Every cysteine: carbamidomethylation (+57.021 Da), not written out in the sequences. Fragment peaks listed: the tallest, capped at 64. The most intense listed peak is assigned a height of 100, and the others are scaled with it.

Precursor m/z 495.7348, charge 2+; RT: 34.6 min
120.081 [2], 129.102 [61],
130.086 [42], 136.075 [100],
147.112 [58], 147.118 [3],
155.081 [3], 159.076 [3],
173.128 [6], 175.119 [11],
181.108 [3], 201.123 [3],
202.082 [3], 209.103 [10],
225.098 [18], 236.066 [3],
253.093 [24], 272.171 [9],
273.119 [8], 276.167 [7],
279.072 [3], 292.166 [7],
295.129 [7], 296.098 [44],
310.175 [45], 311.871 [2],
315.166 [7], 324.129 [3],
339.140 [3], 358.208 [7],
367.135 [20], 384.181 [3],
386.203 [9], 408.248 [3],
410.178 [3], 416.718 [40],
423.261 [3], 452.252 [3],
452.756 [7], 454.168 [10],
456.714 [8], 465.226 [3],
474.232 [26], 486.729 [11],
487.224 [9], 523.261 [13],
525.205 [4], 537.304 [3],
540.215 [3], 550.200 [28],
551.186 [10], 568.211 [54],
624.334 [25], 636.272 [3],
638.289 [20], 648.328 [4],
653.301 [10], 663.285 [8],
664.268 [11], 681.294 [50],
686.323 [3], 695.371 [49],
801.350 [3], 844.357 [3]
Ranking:
* (+43.01)-DHASNIYK (confidence 90%)
Modifications: carbamylation on the N-terminus | Formula: C42H63N13O15 | Calculated monoisotopic mass: 989.4567 Da | Share of listed intensity explained: 78% | Taxon: Homo sapiens | Order not shown by the fragments: none
Marked peaks:
120.081 [2] [unassigned], 129.102 [61] [y1-H2O],
130.086 [42] [y1-NH3], 136.075 [100] [immonium Y],
147.112 [58] [y1], 147.118 [3] [unassigned],
155.081 [3] [unassigned], 159.076 [3] [internal AS],
173.128 [6] [unassigned], 175.119 [11] [unassigned],
181.108 [3] [internal HA-CO], 201.123 [3] [unassigned],
202.082 [3] [internal SN], 209.103 [10] [internal HA],
225.098 [18] [unassigned], 236.066 [3] [unassigned],
253.093 [24] [unassigned], 272.171 [9] [unassigned],
273.119 [8] [internal ASN], 276.167 [7] [unassigned],
279.072 [3] [unassigned], 292.166 [7] [y2-H2O],
295.129 [7] [unassigned], 296.098 [44] [b2],
310.175 [45] [y2], 311.871 [2] [unassigned],
315.166 [7] [internal SNI], 324.129 [3] [unassigned],
339.140 [3] [a3], 358.208 [7] [unassigned],
367.135 [20] [b3], 384.181 [3] [unassigned],
386.203 [9] [internal ASNI], 408.248 [3] [unassigned],
410.178 [3] [internal HASN], 416.718 [40] [y7^2+],
423.261 [3] [y3], 452.252 [3] [unassigned],
452.756 [7] [unassigned], 454.168 [10] [b4],
456.714 [8] [unassigned], 465.226 [3] [unassigned],
474.232 [26] [unassigned], 486.729 [11] [parent-H2O^2+],
487.224 [9] [parent-NH3^2+], 523.261 [13] [unassigned],
525.205 [4] [unassigned], 537.304 [3] [y4],
540.215 [3] [a5], 550.200 [28] [b5-H2O],
551.186 [10] [b5-NH3], 568.211 [54] [b5],
624.334 [25] [y5], 636.272 [3] [unassigned],
638.289 [20] [unassigned], 648.328 [4] [unassigned],
653.301 [10] [a6], 663.285 [8] [b6-H2O],
664.268 [11] [b6-NH3], 681.294 [50] [b6],
686.323 [3] [unassigned], 695.371 [49] [y6],
801.350 [3] [unassigned], 844.357 [3] [b7]

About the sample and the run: The sample comes from Homo sapiens. Experimental condition: strain: LX-2; material: hepatic stellate cells (live-cell labeling); comparison: 10 µM DP-PT probe versus no-probe control. The protein sample was treated with trypsin for digestion. Mass spectrometer: Q Exactive. Fragmentation method: HCD.